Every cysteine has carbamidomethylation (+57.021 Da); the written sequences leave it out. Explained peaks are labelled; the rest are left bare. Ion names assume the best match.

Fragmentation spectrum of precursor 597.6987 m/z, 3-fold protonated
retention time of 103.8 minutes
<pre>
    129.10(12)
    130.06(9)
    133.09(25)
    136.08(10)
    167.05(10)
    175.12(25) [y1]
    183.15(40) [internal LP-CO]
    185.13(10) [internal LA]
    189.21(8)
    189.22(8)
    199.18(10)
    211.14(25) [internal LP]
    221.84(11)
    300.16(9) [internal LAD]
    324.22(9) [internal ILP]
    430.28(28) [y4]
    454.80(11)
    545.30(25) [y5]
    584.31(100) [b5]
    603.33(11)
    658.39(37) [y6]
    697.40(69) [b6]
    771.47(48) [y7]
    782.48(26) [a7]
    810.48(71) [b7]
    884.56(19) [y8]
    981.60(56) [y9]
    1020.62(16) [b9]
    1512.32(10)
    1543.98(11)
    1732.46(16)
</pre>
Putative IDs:
1. RQLADILPLLLDAIAR	0.99
Formula: C81H143N23O22
Calculated mass: 1790.0778 Da
Error: -2.0 ppm
Bonds covered: 9 of 15
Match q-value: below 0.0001
Protein match: (Glutamate-ammonia-ligase) adenylyltransferase, subunit B (glnEb, A0A0K2G9U0)
Residues: 69-84
Precursor neutral mass: 1790.074 Da
Order taken from the database: R1-D5, A13-A15

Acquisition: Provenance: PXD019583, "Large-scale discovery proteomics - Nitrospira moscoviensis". Organism of origin: Nitrospira moscoviensis. Soluble proteins: bead/sonication lysis, TCA precipitation, urea, DTT/IAM, trypsin, high pH RP fractionation (8 fractions). Membranes: French press, ultracentrifugation, DDM solubilisation, LysC/trypsin/chymotrypsin digests, Oasis HLB. Nano-LC DDA on Q Exactive Plus, duplicate injections. The sample: run type: fraction series; strain: M-1; genome: NZ_CP011801.1; material: cells; medium: NOB mineral salts medium with nitrite; setting: membrane bioreactor, steady state; extract: soluble protein fraction, high pH reversed-phase fractionated; fraction: high pH fraction 8. Digest: trypsin.